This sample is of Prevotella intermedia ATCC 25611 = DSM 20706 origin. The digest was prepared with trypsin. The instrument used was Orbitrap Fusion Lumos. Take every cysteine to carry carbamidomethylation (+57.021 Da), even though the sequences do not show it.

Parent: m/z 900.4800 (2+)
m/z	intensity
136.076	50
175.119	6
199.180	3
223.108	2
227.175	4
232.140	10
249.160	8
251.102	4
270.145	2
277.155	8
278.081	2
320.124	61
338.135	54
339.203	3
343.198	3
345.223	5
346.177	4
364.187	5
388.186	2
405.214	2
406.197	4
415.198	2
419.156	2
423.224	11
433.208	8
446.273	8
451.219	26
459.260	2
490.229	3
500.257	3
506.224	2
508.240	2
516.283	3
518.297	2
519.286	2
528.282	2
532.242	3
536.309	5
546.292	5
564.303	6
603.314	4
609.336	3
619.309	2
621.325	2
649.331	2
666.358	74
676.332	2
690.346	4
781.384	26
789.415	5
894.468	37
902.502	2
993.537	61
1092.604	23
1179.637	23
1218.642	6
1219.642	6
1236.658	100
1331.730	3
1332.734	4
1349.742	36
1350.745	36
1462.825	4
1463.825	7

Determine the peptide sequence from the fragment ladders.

Precursor neutral mass is 1798.945 Da (m/z 900.4800, charge state 2+).

y ions in order from the C-terminus, measured from water plus a proton (19.018):
y1 175.119: +156.101 = R
y2 232.140: +57.021 = G
y3 345.223: +113.083 = L/I
y4 446.273: +101.050 = T
y5 609.336: +163.063 = Y
y6 666.358: +57.022 = G
y7 781.384: +115.026 = D
y8 894.468: +113.084 = L/I
y9 993.537: +99.069 = V
y10 1092.604: +99.067 = V
y11 1179.637: +87.033 = S
y12 1236.658: +57.021 = G
y13 1349.742: +113.084 = L/I
y14 1462.825: +113.083 = L/I
Remaining mass between the last y ion and MH+: 337.13 = an open gap

The b ladder begins at 1.007 (a proton) and is read from the N-terminus:
b 338.135: +337.128 = an open gap
b 451.219: +113.084 = L/I
b 564.303: +113.084 = L/I
b 621.325: +57.022 = G

Result: <gap 337.128>LLGSVVLDGYTLGR, incomplete where a mass is shown. Any L could be I.

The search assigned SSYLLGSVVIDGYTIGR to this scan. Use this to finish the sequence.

Gap 337.128 -> SSY (337.127)
Total: 1798.947 Da calculated, 1798.945 Da from the precursor.

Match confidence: confident, 99%
Assignments: y12 (1236.658), y6 (666.358), y9 (993.537), b3-H2O (320.124), b3 (338.135), Y immonium (136.076), y8 (894.468), y13 isotope (1350.745), y13 (1349.742), y7 (781.384), b4 (451.219), y11 (1179.637), y10 (1092.604), a4 (423.224), y2 (232.140), b4-H2O (433.208), internal YL (277.155), y4 (446.273), internal YL-CO (249.160), y14 isotope (1463.825), y12-NH3 (1219.642), y12-H2O (1218.642), y1 (175.119), b5 (564.303), internal SYL (364.187), b5-H2O (546.292), a5 (536.309), y3 (345.223), b8-H2O (789.415), y13-H2O isotope (1332.734), internal SYL-H2O (346.177), internal SY (251.102), y14 (1462.825), b7-H2O (690.346), b6-H2O (603.314), internal LL (227.175), y13-H2O (1331.730), y5 (609.336), internal LL-CO (199.180), internal GSVV (343.198), b6 (621.325), y6-NH3 (649.331), internal SY-CO (223.108)